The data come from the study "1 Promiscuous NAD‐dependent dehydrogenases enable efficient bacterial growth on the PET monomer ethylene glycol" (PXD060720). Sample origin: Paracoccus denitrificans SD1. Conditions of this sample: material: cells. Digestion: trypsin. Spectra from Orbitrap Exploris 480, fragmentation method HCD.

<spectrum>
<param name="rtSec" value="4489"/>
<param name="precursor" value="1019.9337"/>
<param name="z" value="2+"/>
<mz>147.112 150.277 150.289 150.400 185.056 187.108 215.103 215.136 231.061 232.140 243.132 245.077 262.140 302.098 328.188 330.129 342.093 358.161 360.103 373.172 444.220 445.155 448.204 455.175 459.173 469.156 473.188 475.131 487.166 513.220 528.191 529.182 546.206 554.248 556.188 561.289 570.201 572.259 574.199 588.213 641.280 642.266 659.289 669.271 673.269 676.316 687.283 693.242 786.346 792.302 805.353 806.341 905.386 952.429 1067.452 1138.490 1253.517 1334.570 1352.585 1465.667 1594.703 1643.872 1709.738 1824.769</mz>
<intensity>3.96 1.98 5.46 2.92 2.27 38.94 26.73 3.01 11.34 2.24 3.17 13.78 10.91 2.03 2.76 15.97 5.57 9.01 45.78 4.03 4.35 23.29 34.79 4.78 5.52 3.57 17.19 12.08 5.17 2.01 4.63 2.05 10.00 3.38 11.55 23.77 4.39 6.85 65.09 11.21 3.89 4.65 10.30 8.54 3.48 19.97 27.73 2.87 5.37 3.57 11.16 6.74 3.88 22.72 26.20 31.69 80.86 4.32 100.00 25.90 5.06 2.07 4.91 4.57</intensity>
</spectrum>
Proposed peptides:
1. DVDDEIVDADFEDLGEDK - near certain, 99%
Modified residues: none
Elemental formula: C85H127N19O39
Calculated mass: 2037.8539 Da
Error: -0.5 ppm
Intensity explained: 87%
Backbone bonds with an ion: 15 of 17
Source protein: Chaperone protein DnaK (dnaK, A1B4E9)
Position in protein: 619-636
Residues whose order the peaks leave open: D1-V2, G15-E16
Peak assignments: 147.112 y1; 262.140 y2; 448.204 y4; 561.289 y5; 676.316 y6; 805.353 y7; 952.429 y8; 1067.452 y9; 1138.490 y10; 1253.517 y11; 1352.585 y12; 1465.667 y13; 1594.703 y14; 1709.738 y15; 1824.769 y16; 215.103 b2; 330.129 b3; 445.155 b4; 574.199 b5; 687.283 b6; 786.346 b7; 373.172 y3-H2O; 659.289 y6-NH3; 1334.570 y12-H2O; 556.188 b5-H2O; 669.271 b6-H2O; 187.108 a2; 546.206 a5; 231.061 int. DD; 243.132 int. EI; 245.077 int. DE; 302.098 int. DAD; 328.188 int. IVD; 342.093 int. DDE-H2O; 358.161 int. DEI; 360.103 int. DDE; 459.173 int. VDDE; 473.188 int. DDEI